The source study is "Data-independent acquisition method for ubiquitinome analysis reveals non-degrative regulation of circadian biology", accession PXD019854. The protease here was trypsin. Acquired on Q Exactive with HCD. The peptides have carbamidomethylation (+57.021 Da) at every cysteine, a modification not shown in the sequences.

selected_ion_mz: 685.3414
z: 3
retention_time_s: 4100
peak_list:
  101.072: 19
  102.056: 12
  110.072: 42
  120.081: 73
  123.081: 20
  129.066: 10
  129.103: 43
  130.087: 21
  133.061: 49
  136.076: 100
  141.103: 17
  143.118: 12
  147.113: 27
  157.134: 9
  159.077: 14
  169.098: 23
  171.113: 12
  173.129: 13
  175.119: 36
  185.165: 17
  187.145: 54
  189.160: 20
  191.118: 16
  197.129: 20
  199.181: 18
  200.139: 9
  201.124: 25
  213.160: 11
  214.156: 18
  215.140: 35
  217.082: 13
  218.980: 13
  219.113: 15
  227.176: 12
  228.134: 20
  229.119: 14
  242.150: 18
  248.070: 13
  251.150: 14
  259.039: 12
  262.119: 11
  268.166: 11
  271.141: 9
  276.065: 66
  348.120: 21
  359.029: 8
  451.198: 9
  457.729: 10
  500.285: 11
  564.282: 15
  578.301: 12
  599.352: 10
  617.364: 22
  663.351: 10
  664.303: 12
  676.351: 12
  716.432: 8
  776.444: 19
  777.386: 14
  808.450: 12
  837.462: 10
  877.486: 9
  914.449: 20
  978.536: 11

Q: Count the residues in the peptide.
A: Number of residues: 16.

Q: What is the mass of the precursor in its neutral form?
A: 2053.002 Da, from (m/z − 1.00728) × 3.

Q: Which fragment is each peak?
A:
101.072  imm(Q)
102.056  imm(E)
136.076  imm(Y)
175.119  y(1)
248.070  a(2)
268.166  int. PAV
276.065  b(2)
451.198  y(3)
500.285  y(4)-CH4SO
564.282  y(4)
599.352  y(5)-CH4SO
663.351  y(5)
776.444  y(13)-CH4SO++
808.450  y(13)++
877.486  y(7)
978.536  y(8)

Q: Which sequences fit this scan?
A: DCYPAVQK[GG]TTLVIM[Oxidation]ER
Probability: 99%

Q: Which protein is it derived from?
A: Importin subunit beta-1 (KPNB1, Q14974), residues 542 to 557.

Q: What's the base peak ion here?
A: The ion observed at m/z 136.076 is imm(Y). It represents the immonium ion of tyrosine.

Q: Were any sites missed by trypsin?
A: There are none.